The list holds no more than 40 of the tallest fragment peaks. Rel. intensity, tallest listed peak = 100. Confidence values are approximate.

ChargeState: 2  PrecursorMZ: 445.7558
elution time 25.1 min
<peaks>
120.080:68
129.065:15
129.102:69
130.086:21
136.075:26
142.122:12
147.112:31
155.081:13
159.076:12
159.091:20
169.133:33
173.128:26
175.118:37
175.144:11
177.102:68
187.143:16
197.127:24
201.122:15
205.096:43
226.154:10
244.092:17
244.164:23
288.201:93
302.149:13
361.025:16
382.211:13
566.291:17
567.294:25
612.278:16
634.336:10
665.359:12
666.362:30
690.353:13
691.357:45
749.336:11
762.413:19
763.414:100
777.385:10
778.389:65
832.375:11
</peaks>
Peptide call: KPVYDLR [0.99]
Modified residues: none
Calculated monoisotopic mass: 889.5022 Da
Explained intensity: 19%
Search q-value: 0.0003
Source protein: Titin (Ttn, A2ASS6)
Protein's organism: Mus musculus
Matched peaks:
<peaks>
120.080:68 n/a
129.065:15 n/a
129.102:69 n/a
130.086:21 n/a
136.075:26 imm Y
142.122:12 n/a
147.112:31 n/a
155.081:13 n/a
159.076:12 n/a
159.091:20 n/a
169.133:33 n/a
173.128:26 n/a
175.118:37 y1
175.144:11 n/a
177.102:68 n/a
187.143:16 n/a
197.127:24 n/a
201.122:15 n/a
205.096:43 n/a
226.154:10 b2
244.092:17 n/a
244.164:23 n/a
288.201:93 y2
302.149:13 n/a
361.025:16 n/a
382.211:13 n/a
566.291:17 y4
567.294:25 n/a
612.278:16 n/a
634.336:10 n/a
665.359:12 y5
666.362:30 n/a
690.353:13 n/a
691.357:45 n/a
749.336:11 n/a
762.413:19 y6
763.414:100 n/a
777.385:10 n/a
778.389:65 n/a
832.375:11 n/a
</peaks>

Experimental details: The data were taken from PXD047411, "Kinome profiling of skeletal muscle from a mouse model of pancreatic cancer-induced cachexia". The sample was sourced from Mus musculus. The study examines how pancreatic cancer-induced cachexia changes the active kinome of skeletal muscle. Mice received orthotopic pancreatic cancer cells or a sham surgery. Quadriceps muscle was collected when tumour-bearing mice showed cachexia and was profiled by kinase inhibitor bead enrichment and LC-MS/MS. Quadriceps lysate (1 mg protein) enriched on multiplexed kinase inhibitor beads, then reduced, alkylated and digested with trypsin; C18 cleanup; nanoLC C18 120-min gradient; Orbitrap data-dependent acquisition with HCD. The sample: strain: C57BL/6J; material: quadriceps muscle; extract: multiplexed kinase inhibitor bead enrichment. The peptides come from proteins digested with trypsin. MS/MS on Q Exactive HF, fragmentation by HCD.